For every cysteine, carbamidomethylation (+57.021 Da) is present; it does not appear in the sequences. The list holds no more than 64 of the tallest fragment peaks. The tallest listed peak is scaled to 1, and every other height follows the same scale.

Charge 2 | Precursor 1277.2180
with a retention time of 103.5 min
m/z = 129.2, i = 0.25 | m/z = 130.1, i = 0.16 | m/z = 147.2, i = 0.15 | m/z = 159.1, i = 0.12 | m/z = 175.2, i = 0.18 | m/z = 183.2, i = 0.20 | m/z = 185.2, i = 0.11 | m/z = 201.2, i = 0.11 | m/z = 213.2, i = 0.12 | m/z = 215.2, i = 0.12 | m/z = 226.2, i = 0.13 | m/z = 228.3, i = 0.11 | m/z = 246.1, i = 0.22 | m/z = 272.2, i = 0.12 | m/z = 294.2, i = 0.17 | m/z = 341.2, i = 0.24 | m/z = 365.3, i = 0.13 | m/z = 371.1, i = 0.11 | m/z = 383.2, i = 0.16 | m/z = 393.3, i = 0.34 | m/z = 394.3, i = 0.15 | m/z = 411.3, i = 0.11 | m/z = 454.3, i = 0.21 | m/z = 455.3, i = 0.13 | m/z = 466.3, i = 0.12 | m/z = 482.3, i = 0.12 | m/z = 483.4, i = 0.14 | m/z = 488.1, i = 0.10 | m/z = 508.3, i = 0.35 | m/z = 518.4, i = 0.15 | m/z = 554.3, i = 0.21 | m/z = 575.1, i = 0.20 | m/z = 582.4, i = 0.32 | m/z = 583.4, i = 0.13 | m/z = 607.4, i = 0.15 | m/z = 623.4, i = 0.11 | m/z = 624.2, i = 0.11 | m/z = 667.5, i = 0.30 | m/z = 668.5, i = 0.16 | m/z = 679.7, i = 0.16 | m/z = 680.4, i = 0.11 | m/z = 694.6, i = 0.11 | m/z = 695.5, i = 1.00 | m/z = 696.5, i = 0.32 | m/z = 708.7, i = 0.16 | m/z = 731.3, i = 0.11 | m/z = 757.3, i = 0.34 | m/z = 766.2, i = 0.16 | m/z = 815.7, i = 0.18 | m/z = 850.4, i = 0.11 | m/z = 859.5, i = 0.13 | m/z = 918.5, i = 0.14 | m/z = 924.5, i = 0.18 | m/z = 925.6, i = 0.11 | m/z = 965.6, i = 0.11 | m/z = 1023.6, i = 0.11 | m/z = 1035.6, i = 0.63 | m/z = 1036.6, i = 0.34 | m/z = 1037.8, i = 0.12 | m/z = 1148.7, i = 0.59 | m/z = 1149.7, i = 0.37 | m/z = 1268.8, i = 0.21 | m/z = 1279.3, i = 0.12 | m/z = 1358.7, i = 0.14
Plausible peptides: {"RGGIVVLPQDLPITAVSETVDFVK": "high"}
Calculated monoisotopic mass: 2552.4214 Da | Precursor error: +0.0 ppm | Explained intensity: 53% | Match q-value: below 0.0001 | Source protein: GMP reductase (guaB1, A0QYE8) | Residues: 67-90 | Species: Mycolicibacterium smegmatis | Measured neutral mass: 2552.421 Da
Peak labels: 129.2 (a1), 147.2 (y1), 228.3 (y2-H2O), 246.1 (y2), 393.3 (y3), 466.3 (b5-NH3), 483.4 (b5), 508.3 (y4), 582.4 (b6), 583.4 (b6 isotope), 607.4 (y5), 623.4 (b12++), 667.5 (a7), 695.5 (b7), 696.5 (b7 isotope), 815.7 (b16++), 924.5 (y8), 925.6 (y8 isotope), 1023.6 (y9), 1035.6 (b10), 1036.6 (b10 isotope), 1148.7 (b11), 1149.7 (b11 isotope), 1358.7 (b13)

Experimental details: The biological source of the sample is Mycolicibacterium smegmatis. Experimental condition: material: whole cells; medium: Middlebrook 7H9; time: mid-exponential phase (OD600 0.8); genotype: wild type. Digestion: trypsin. Mass spectrometer used: Orbitrap Fusion. Fragment tolerance: 0.5 m/z.